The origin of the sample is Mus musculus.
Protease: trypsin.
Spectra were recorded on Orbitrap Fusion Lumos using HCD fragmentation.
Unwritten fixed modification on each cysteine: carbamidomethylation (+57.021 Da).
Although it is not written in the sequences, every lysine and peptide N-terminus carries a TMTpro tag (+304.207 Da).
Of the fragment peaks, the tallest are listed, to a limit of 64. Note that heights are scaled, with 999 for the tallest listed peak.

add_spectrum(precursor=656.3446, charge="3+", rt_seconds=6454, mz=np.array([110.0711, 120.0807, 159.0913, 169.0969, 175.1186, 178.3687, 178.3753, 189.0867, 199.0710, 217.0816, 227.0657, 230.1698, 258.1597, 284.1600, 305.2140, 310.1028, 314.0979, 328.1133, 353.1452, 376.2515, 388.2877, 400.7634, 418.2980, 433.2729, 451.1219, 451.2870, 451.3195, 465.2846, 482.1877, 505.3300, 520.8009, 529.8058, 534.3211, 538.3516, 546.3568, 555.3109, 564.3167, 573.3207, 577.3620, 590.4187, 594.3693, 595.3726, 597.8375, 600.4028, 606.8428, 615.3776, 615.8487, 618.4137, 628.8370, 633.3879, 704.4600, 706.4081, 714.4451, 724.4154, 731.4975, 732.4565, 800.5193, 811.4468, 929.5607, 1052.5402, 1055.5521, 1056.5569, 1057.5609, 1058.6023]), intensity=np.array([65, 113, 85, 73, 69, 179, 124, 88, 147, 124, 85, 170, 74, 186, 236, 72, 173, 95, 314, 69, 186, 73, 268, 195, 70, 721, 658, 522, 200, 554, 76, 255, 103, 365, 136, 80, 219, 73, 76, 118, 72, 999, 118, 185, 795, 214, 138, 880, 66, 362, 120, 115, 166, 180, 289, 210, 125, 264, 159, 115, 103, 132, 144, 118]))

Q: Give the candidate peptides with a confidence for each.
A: LSIIS(ph)EESEGSK, confident

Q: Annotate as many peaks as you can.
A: y(3) = 595.3726, b(3) = 618.4137, y(1) = 451.3195, b(2) = 505.3300, y(2) = 538.3516, b(4) = 731.4975, b(1) = 418.2980, y(5) = 811.4468, tag ion = 305.2140, b(3)-H2O = 600.4028, y(4) = 724.4154, b(6)-H3PO4 = 929.5607, b(5)-H3PO4 = 800.5193, a(3) = 590.4187, b(7)-H3PO4 = 1058.6023, y(4)-H2O = 706.4081, y(3)-H2O = 577.3620

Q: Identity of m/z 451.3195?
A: For m/z 451.3195, the assignment is y(1): the last residue (K), charge 1+.

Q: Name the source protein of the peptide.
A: Interleukin-10 receptor subunit beta (Il10rb, Q61190), residues 295 to 306; it is shared, with other genes numbering 1.

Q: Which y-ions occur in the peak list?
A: y1, y2, y3, y4 and y5.